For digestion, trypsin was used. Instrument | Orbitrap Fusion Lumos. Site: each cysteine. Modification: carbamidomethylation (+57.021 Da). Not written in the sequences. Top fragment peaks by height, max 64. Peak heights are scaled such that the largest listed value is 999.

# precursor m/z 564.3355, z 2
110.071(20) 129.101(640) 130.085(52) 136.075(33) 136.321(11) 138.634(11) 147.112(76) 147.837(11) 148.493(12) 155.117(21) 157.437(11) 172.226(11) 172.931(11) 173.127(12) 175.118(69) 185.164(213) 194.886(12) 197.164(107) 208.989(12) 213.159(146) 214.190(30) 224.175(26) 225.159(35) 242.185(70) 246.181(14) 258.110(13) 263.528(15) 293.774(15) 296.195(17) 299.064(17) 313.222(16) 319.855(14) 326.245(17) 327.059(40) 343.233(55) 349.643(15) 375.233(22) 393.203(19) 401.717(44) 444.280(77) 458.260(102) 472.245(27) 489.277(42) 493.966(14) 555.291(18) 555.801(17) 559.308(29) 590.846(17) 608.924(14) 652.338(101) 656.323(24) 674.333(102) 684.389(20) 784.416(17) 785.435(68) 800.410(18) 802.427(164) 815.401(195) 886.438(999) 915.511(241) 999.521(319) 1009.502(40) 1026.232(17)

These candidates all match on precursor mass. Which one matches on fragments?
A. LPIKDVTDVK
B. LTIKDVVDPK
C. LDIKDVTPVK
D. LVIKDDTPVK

Option D: LVIKDDTPVK. For the b and y ions, the match counts are 2 for A, 2 for B, 6 for C and 14 for D.

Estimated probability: 99%
Explained peaks:
* 129.10 = y1-H2O+
* 130.09 = y1-NH3+
* 147.11 = y1+
* 185.16 = a2+
* 213.16 = b2+
* 246.18 = y2+
* 326.25 = b3+
* 343.23 = y3+
* 393.20 = y7-NH3++
* 401.72 = y7++
* 444.28 = y4+
* 458.26 = y8++
* 559.31 = y5+
* 656.32 = y6-H2O+
* 674.33 = y6+
* 684.39 = b6+
* 784.42 = y7-H2O+
* 785.44 = b7+
* 802.43 = y7+
* 915.51 = y8+
Likely interfering peptide: KIAYYNSLR [z=2] - y1+ 175.12, b2+ 242.19, b3+ 313.22, y3+ 375.23, y4+ 489.28, y5+ 652.34, y6+ 815.40, y7+ 886.44, y8+ 999.52